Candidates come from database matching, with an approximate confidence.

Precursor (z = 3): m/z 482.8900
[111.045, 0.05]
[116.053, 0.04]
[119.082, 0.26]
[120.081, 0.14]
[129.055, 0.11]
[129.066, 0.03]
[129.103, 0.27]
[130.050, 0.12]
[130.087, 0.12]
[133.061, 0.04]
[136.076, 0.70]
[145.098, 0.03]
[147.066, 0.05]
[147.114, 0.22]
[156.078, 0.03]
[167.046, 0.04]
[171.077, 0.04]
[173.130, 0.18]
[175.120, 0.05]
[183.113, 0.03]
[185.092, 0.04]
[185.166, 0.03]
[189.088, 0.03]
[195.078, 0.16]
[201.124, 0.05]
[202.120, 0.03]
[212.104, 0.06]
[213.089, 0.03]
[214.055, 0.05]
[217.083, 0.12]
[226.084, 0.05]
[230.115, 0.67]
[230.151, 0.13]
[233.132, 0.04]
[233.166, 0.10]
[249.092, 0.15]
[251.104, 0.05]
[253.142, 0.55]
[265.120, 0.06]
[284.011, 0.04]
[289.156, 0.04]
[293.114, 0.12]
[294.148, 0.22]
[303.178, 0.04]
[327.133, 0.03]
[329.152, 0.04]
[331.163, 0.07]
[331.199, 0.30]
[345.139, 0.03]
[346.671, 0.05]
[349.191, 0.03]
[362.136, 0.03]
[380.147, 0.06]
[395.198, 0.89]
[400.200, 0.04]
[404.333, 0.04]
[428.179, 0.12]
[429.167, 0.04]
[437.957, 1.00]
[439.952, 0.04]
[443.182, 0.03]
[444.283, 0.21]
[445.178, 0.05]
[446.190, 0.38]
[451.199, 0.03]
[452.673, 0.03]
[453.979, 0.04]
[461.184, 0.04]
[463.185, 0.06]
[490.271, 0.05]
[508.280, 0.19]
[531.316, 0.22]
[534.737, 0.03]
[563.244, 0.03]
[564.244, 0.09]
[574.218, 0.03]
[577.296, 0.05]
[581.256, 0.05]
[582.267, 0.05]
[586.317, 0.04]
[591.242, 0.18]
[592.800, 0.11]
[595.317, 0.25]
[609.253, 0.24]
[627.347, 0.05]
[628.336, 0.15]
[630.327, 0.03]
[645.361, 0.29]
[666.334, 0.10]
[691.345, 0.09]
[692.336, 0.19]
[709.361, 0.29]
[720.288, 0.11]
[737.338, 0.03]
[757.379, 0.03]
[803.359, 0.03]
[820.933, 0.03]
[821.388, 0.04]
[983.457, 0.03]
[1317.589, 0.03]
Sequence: TQTDYENSLTM[+15.9949]K (confidence 90%)
Calculated mass: 1445.6344 Da
Mass error: +9.5 ppm
Intensity explained: 62%
Backbone bonds with an ion: 10 of 11
Protein: Anoctamin-6 (ANO6, Q4KMQ2)
Location: 542-553
Protein's organism: Homo sapiens
Annotated peaks:
395.198 → y3
136.076 → Y immonium
230.115 → b2
446.190 → b4
331.199 → y3-CH4SO
709.361 → y6
645.361 → y6-CH4SO
129.103 → y1-H2O
595.317 → y5
609.253 → b5
147.114 → y1
531.316 → y5-CH4SO
294.148 → y2
444.283 → y4-CH4SO
692.336 → y6-NH3
508.280 → y4
591.242 → b5-H2O
173.130 → int(SL-CO)
249.092 → int(TM[+15.9949])
230.151 → y2-CH4SO
293.114 → int(YE)
130.087 → y1-NH3
428.179 → b4-H2O
217.083 → int(TD)
720.288 → b6-H2O
691.345 → y6-H2O
331.163 → b3
265.120 → int(YE-CO)
380.147 → int(TDY)
212.104 → b2-H2O
577.296 → y5-H2O
581.256 → a5
490.271 → y4-H2O
201.124 → int(SL)
346.671 → y6-NH3²⁺
289.156 → y5-H2O²⁺
429.167 → b4-NH3
213.089 → b2-NH3
983.457 → y8-H2O
189.088 → int(TD-CO)
202.120 → a2
183.113 → int(SL-H2O)
362.136 → int(TDY-H2O)

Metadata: The sample under study is from Homo sapiens. Enzymatic digestion was performed using trypsin. Precursor fragmentation: HCD.